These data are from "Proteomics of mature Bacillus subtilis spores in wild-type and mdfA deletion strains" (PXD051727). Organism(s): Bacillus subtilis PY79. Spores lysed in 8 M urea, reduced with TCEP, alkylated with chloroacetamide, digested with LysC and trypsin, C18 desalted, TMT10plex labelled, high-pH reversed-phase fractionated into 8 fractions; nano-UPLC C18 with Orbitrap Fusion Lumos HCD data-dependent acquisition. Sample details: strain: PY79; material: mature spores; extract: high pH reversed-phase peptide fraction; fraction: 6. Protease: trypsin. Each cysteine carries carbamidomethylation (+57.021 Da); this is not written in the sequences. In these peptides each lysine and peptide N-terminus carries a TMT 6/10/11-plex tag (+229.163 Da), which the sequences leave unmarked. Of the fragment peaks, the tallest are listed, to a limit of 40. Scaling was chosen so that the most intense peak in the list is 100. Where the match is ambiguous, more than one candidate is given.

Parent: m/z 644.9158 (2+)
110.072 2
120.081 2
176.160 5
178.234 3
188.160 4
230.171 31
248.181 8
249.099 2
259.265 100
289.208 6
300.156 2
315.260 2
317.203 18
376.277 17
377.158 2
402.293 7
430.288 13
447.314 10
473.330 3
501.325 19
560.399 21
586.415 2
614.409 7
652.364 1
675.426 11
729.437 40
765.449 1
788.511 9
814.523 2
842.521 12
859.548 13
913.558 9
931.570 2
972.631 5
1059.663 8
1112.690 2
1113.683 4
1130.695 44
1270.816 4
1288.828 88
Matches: {"SIALDLAK": "firm, 99%"}
PTMs: only the fixed ones
Formula: C53[13C]8H107N11[15N]2O16
Theoretical neutral mass: 1287.8168 Da
Share of listed intensity explained: 63%
Protein: 3-oxoacyl-[acyl-carrier-protein] reductase FabG (fabG, P51831)
Position in protein: 19-26
Peak identities: intact tag 230.171, a1 289.208, internal ALD 300.156, b1 317.203, y1 376.277, a2 402.293, b2 430.288, y2 447.314, a3 473.330, b3 501.325, y3 560.399, a4 586.415, b4 614.409, y4 675.426, b5 729.437, y5 788.511, a6 814.523, b6 842.521, y6 859.548, b7 913.558, y7 972.631, p 1288.828